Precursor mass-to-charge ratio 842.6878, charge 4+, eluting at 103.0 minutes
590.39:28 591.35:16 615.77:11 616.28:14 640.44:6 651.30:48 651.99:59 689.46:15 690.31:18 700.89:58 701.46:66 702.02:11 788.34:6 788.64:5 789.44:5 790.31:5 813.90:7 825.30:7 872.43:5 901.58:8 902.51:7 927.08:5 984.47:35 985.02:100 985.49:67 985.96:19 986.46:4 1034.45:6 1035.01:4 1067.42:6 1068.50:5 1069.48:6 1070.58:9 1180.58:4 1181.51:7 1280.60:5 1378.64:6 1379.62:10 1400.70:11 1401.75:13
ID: (tmtpro)-FTASFGTDVAVPGAWDPSAADVIVVPGGGFR (prob. 90%)
Theoretical neutral mass: 3366.7209 Da
Mass error: +0.3 ppm
Bond coverage: 5 of 30
Protein match: ThiJ/PfpI family protein (KY5_7926c, A0A291QN69)
Residues the ladder does not order: F1-V9, A10-V11, P12-V22, I23-V24, P26-R31
Ion assignments: 590.39: y6, 689.46: y7, 901.58: y9, 984.47: y20 2+, 1069.48: y22 2+, 1400.70: b11, 700.89: b11 2+, 927.08: y19-H2O 2+

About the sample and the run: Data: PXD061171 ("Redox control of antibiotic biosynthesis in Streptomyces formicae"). The sample under study is from Streptomyces formicae. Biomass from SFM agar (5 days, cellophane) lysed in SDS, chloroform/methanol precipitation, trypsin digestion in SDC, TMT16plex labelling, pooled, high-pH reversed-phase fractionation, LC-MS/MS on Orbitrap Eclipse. The sample: material: whole-cell biomass; medium: SFM agar; time: 5 days growth. Protein digestion was performed with trypsin. Instrument = Orbitrap Eclipse; fragmentation = CID. MS2 resolution: low (0.5 m/z tolerance).